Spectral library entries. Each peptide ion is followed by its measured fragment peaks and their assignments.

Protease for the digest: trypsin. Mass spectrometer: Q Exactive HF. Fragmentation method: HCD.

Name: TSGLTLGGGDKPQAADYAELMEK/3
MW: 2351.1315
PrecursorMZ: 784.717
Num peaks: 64
120.081 8
129.102 80 y1-H2O
136.075 13 imm. Y
143.082 10 internal AA
143.117 20 internal GL-CO
147.113 30 y1
161.092 32 a2
171.076 9 b2-H2O
171.113 8 internal GL
173.128 37
187.144 12 internal LT-CO
189.087 18 b2
201.123 35
215.139 21 internal LT
226.117 12 internal PQ
228.097 76 b3-H2O
235.107 52 internal YA
246.108 46 b3
258.145 9 y2-H2O
263.102 60
272.160 9 internal GLT
276.156 10 y2
287.097 9 internal GGGD
304.129 8
329.145 8
331.199 41 a4
334.141 23
341.180 19 b4-H2O
357.178 11
359.190 25 b4
363.200 8
391.158 47
407.193 32 y3
424.219 22
442.227 28 b5-H2O
460.239 25 b5
511.292 8
520.278 26 y4
533.304 10
537.299 11
593.799 25
634.342 8
649.315 12 y5
683.315 9 y12 2+
687.317 9
786.369 9
822.412 55
823.401 12
861.439 8
861.895 30 y16 2+
883.418 8 y7
890.416 100 y17 2+
946.957 46 y18 2+
947.948 12
951.453 37
960.484 10
997.480 60 y19 2+
999.434 9
1066.483 79
1069.481 9 y9
1083.026 9
1186.588 74
1236.579 36
1365.627 42 y12
Confidence in the match: high

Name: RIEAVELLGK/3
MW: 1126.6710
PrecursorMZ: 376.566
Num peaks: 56
102.055 32 imm. E
110.071 12
120.081 42
129.102 41 y1-H2O
130.086 19 y1-NH3
133.086 18
136.076 6
141.066 5
147.113 30 y1
157.123 4
157.134 32
163.018 7
175.119 15
177.101 16
183.112 6
183.149 7
186.123 13 y2-H2O
197.128 46
199.180 12
200.139 17
201.124 6
204.134 71 y2
205.028 6
215.139 15 internal IE-CO
225.122 5 internal IE-H2O
243.134 5 internal IE
249.123 19
251.151 3
267.110 6
270.123 4
270.193 6 b2
277.118 21
278.155 6
296.196 4
300.633 4
317.218 36 y3
323.020 4
329.171 4
359.063 4
370.226 40
399.234 44 b3
430.303 19 y4
442.277 29 a4
452.258 4 b4-H2O
470.272 100 b4
529.310 8
541.339 25 y5-H2O
544.254 15
559.346 19 y5
569.342 28 b5
600.252 7
642.392 14
657.332 7
698.382 17 b6
739.443 17
1141.173 5
Confidence in the match: high